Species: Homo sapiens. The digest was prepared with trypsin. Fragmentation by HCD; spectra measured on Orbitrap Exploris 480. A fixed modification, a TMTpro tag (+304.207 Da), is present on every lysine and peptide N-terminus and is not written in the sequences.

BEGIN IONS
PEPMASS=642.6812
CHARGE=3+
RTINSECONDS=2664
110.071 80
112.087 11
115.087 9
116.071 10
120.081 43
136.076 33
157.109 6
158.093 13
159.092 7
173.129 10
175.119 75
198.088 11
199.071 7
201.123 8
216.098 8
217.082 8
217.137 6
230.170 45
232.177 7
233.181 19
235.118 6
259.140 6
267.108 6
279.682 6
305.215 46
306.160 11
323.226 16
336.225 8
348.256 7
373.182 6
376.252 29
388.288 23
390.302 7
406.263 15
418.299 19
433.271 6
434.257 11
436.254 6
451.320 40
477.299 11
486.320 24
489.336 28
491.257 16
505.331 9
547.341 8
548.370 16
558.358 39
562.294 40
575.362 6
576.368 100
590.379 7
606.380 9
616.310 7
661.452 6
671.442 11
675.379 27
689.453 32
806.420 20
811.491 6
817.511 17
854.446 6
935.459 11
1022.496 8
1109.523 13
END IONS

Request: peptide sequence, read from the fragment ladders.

Neutral precursor mass: 1925.022 Da, from m/z 642.6812 at charge 3+.

y series, C-terminal residue first, counted from water plus a proton (19.018):
y1 175.119: +156.101 = R
y? 491.257: +316.138 = a gap that this step does not resolve
y? 562.294: +71.037 = A
y? 675.379: +113.085 = L/I
y? 806.420: +131.041 = M
y? 935.459: +129.039 = E
y? 1022.496: +87.037 = S
y? 1109.523: +87.027 = S
End of the y ladder to MH+: 816.51 = a gap that this step does not resolve

Take a proton (1.007) as the start and read the b series from the N-terminus:
b1 376.252: +375.245 = A with the terminal +304.21
b2 489.336: +113.084 = L/I
b3 576.368: +87.032 = S
b4 689.453: +113.085 = L/I
b5 817.511: +128.058 = Q

From these steps alone: ALSLQSSEMLA(316.138 Da)R. Mass does not tell L from I, so L stands for either.

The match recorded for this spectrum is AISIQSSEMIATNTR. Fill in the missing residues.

316.138 = TNT (calculated 316.138)
Total: 1925.021 Da calculated, 1925.022 Da from the precursor.

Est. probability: 99%
Peaks accounted for: 175.12 is y1+, 491.26 is y4+, 562.29 is y5+, 675.38 is y6+, 806.42 is y7+, 935.46 is y8+, 1022.50 is y9+, 1109.52 is y10+, 376.25 is b1+, 489.34 is b2+, 576.37 is b3+, 689.45 is b4+, 817.51 is b5+, 157.11 is y1-H2O+, 158.09 is y1-NH3+, 259.14 is y2-NH3+, 373.18 is y3-NH3+, 558.36 is b3-H2O+, 671.44 is b4-H2O+, 348.26 is a1+, 548.37 is a3+, 173.13 is internal IS-CO, 198.09 is internal QS-H2O, 199.07 is internal SE-H2O, 201.12 is internal IS, 216.10 is internal QS, 217.08 is internal SE, 112.09 is R-NH3 immonium, 305.22 is cleaved tag